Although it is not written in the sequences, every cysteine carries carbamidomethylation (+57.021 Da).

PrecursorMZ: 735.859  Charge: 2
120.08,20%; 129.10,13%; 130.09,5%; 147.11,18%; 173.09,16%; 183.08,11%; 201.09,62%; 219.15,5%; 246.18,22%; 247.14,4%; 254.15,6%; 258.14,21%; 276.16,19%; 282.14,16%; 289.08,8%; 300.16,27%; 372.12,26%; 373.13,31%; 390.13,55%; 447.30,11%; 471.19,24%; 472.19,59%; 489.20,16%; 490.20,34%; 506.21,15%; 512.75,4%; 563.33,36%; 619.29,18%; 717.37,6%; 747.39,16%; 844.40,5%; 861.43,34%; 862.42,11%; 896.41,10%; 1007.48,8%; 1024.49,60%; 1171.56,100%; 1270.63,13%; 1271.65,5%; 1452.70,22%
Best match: EAVFYNKLDDEK (confidence 0.99)
Elemental formula: C66H99N15O23
Theoretical neutral mass: 1469.7038 Da
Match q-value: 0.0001
From protein: Sulfide:quinone oxidoreductase, mitochondrial (LOC113494746, A0A7E5VLC4)
Position in protein: 262-273
Taxon: Trichoplusia ni
Precursor neutral mass: 1469.703 Da
Residues the ladder does not order: E1-A2
Peaks accounted for: 1171.56 (y(9)) | 201.09 (b(2)) | 1024.49 (y(8)) | 861.43 (y(7)) | 300.16 (b(3)) | 258.14 (y(2)-18) | 120.08 (imm F) | 276.16 (y(2)) | 619.29 (y(5)) | 147.11 (y(1)) | 282.14 (b(3)-18) | 173.09 (a(2)) | 747.39 (y(6)) | 506.21 (y(4)) | 129.10 (y(1)-18) | 1270.63 (y(10)) | 183.08 (b(2)-18) | 1007.48 (y(8)-17) | 130.09 (y(1)-17) | 219.15 (internal VF-28) | 844.40 (y(7)-17) | 512.75 (y(8)(2+)) | 247.14 (internal VF)

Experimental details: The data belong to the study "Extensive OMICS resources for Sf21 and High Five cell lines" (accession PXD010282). Organisms in this study: Spodoptera frugiperda and Trichoplusia ni. Sample conditions: strain: High Five; material: cells; extract: tryptic peptides, high pH reversed-phase prefractionated; method: MaxQuant Andromeda peak list, HCD FTMS. Protein digestion was performed with trypsin. The software merged each recognised isotope cluster into one peak at charge 1.